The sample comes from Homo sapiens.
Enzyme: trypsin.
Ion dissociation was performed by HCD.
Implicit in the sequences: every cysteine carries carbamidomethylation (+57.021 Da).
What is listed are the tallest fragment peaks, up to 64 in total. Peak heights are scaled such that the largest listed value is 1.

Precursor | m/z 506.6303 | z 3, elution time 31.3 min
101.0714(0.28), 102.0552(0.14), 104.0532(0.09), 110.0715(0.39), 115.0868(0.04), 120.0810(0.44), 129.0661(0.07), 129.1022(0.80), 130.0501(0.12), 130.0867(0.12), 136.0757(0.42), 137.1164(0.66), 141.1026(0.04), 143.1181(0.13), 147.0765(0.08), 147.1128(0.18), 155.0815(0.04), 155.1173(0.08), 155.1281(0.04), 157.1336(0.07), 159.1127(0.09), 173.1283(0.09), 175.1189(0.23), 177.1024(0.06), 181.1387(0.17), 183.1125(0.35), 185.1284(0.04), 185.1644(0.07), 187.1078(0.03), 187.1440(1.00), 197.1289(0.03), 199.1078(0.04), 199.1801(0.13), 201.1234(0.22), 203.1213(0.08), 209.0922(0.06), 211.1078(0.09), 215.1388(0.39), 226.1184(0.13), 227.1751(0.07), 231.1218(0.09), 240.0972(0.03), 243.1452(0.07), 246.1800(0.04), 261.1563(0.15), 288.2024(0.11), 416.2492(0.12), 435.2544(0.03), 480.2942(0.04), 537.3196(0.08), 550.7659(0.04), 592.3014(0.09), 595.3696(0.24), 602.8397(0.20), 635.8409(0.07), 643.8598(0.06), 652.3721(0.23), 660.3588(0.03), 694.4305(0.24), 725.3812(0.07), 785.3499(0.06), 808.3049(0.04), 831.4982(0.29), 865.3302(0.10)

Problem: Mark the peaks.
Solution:
175.1189,y1
288.2024,y2
595.3696,y5
694.4305,y6
831.4982,y7
416.2492,y7++
480.2942,y8++
537.3196,y9++
602.8397,y10++
652.3721,y11++
435.2544,y11+++
215.1388,b2
643.8598,y11-NH3++
197.1289,b2-H2O
187.1440,a2
104.0532,immonium M
110.0715,immonium H

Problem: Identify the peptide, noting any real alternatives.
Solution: TLVMNKHVGHLLR
Est. probability: 0.99
Next best: nothing close